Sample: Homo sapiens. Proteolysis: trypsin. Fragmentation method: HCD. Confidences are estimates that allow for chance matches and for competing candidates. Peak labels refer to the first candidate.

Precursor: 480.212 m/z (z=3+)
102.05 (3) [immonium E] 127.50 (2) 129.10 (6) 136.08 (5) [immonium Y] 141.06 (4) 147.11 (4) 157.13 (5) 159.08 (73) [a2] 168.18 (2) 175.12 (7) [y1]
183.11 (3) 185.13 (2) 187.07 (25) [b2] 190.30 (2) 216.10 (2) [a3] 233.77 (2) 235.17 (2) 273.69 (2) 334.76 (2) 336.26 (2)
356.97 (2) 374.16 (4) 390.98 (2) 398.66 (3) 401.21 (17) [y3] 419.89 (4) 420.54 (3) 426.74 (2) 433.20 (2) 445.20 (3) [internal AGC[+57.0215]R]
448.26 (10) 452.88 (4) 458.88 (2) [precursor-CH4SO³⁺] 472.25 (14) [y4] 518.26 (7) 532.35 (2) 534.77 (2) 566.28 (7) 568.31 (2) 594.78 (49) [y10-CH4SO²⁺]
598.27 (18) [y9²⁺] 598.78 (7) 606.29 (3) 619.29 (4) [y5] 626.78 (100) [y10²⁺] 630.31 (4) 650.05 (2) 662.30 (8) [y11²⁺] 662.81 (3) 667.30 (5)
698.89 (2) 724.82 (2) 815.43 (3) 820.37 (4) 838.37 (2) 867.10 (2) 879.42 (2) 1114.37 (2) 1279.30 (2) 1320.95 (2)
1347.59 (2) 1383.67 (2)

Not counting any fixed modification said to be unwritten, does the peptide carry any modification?
Yes, it is modified: carbamidomethylation on C4 and oxidation on M8.

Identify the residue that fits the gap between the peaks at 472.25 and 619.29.
The residue matching the gap of 147.04 is methionine (M) with oxidation, residue mass 147.04.

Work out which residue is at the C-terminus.
It is arginine (R).

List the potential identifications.
DAGC[+57.0215]RPYM[+15.9949]APER
Confidence in the match: confident, 99%